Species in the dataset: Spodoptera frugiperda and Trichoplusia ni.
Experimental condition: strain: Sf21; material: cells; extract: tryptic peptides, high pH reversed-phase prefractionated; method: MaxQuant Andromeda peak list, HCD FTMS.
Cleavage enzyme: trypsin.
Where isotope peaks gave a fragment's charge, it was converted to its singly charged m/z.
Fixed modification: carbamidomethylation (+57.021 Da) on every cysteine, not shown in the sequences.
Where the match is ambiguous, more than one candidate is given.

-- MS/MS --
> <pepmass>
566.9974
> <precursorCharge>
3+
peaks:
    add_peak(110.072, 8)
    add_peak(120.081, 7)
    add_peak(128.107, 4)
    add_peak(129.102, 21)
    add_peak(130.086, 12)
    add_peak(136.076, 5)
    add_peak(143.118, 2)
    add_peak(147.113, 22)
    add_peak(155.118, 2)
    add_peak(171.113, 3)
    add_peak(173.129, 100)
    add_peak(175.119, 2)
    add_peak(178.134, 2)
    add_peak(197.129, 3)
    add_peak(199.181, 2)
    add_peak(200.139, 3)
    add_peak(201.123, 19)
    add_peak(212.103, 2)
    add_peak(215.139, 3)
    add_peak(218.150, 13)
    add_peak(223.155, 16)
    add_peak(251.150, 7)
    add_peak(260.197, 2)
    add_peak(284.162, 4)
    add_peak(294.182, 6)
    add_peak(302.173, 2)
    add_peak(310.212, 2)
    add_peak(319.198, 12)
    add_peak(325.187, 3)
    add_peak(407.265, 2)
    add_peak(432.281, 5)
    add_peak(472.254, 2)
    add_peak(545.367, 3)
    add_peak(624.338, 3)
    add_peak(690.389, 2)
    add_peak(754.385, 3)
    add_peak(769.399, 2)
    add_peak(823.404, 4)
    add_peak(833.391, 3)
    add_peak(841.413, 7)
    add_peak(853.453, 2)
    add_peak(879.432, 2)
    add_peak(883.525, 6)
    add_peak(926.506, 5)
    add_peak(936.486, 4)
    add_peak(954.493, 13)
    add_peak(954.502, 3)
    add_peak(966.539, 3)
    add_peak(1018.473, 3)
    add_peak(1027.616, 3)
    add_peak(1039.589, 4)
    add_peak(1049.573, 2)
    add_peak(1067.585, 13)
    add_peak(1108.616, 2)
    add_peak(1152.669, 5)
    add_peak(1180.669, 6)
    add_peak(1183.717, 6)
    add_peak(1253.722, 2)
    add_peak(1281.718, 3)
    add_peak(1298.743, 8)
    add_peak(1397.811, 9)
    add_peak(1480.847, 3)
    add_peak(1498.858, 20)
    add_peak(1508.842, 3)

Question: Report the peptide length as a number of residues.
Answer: The peptide is 16 residues long.

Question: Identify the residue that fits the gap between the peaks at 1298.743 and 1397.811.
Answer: The spacing of 99.068 matches valine (V), whose residue mass is 99.068.

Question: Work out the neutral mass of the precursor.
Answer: M = (m/z − 1.00728) × 3 = 1697.970 Da.

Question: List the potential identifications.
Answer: SLTVDRPANSLLLTAK
Confidence: near certain
Competing matches: n/a

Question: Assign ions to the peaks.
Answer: 129.10 y1-18, 130.09 y1-17, 147.11 y1, 173.13 a2, 197.13 int(LT-18), 200.14 y2-18, 201.12 b2, 215.14 int(LT), 218.15 y2, 284.16 b3-18, 302.17 b3, 319.20 y3, 432.28 y4, 472.25 int(TVDR), 545.37 y5, 926.51 a9, 936.49 b9-18, 954.50 b9, 1027.62 y10, 1183.72 y11, 1281.72 y12-17, 1298.74 y12, 1397.81 y13, 1480.85 y14-18, 1498.86 y14

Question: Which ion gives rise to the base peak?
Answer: The ion at m/z 173.129 is a2, corresponding to the first 2 residues (SL), charge 1+, minus CO.

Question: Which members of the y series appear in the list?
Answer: y1, y2, y3, y4, y5, y10, y11, y12, y13 and y14.

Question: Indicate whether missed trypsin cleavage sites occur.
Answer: No missed sites.

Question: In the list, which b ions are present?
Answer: b2, b3 and b9.